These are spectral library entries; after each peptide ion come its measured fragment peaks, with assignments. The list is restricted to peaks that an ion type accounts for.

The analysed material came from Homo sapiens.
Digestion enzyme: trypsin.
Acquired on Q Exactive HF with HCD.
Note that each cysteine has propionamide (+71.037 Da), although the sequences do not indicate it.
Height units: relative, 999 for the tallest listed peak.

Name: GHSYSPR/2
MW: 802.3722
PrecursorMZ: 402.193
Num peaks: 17
60.045 43 Imm-S
70.066 999 Imm-P
110.071 286 Imm-H
158.091 35 y1-NH3
167.093 380 a2
175.119 279 y1
195.087 824 b2
255.144 178 y2-NH3
264.109 41 b3-H2O
272.171 68 y2
282.118 86 b3
359.203 42 y3
364.678 36 y6-H2O^2
373.682 33 y6^2
393.187 73 p-H2O^2
522.265 78 y4
609.297 221 y5
How sure: 99%

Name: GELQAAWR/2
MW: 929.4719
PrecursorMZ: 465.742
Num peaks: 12
84.045 72 Imm-E-H2O
86.097 999 Imm-L/I
101.071 56 Imm-Q
102.055 73 Imm-E
159.076 146 a2
175.118 149 y1
187.071 180 b2
361.197 45 y2
432.233 81 y3
503.270 214 y4
614.306 50 y5-NH3
631.329 102 y5
How sure: 99%

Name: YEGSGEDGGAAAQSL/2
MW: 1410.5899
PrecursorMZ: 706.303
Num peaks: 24
101.071 266 Imm-Q
115.087 60 internal AA-CO
132.102 570 y1
136.075 431 Imm-Y
143.081 127 internal AA
187.071 66 internal EG
198.087 96 internal QS-H2O
200.103 331 internal AQ
201.123 177 y2-H2O
216.097 85 internal QS
219.133 999 y2
265.117 325 a2
271.139 79 internal AAQ
287.134 71 internal AQS
293.113 268 b2
329.181 273 y3-H2O
330.163 78 y3-NH3
347.193 102 y3
350.134 90 b3
852.296 101 b9
905.323 110 b10-H2O
923.336 250 b10
976.365 87 b11-H2O
994.373 178 b11
How sure: 99%